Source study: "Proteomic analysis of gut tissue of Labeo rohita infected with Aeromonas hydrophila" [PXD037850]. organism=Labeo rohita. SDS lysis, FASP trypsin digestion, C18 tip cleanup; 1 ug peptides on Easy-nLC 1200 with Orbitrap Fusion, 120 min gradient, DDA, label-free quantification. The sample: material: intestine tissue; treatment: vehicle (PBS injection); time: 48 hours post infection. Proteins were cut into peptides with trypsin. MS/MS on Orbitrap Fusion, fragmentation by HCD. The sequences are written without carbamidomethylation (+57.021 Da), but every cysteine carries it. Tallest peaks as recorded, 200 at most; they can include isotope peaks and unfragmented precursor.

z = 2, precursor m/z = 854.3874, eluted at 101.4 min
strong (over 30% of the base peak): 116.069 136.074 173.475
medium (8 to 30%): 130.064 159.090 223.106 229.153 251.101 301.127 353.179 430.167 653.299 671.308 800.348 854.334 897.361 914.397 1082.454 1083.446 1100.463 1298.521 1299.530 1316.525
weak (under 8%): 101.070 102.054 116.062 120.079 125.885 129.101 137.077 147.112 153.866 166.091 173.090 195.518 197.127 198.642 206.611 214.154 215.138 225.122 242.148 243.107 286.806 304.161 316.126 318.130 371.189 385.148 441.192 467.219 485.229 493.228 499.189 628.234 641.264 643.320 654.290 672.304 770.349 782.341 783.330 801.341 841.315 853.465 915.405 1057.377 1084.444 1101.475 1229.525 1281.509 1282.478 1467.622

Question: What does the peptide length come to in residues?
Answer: 13 residues long.

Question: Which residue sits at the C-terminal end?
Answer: P (proline).

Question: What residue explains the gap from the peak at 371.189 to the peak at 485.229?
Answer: Gap 114.040: asparagine (N), residue mass 114.043.

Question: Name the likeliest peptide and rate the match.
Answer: EIQNWENWESYLP, 0.99

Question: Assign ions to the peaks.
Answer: 116.07 -> y1, 229.15 -> y2, 371.19 -> b3, 485.23 -> b4, 671.31 -> b5, 800.35 -> b6, 914.40 -> b7, 1100.46 -> b8, 225.12 -> b2-18, 353.18 -> b3-18, 467.22 -> b4-18, 653.30 -> b5-18, 654.29 -> b5-17, 782.34 -> b6-18, 783.33 -> b6-17, 897.36 -> b7-17, 1082.45 -> b8-18, 1083.45 -> b8-17, 1298.52 -> b10-18, 102.05 -> a1, 215.14 -> a2, 214.15 -> int IQ-28, 223.11 -> int SY-28, 242.15 -> int IQ, 243.11 -> int QN, 251.10 -> int SY, 301.13 -> int NW, 316.13 -> int WE, 430.17 -> int NWE, 493.23 -> int ESYL, 101.07 -> immonium Q, 136.07 -> immonium Y, 159.09 -> immonium W, 137.08 -> immonium Y 13C, 915.41 -> b7 13C, 1084.44 -> b8-17 13C, 1101.48 -> b8 13C, 1299.53 -> b10-18 13C

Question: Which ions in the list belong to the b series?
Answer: b3, b4, b5, b6, b7 and b8.

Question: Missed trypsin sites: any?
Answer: Count: 0.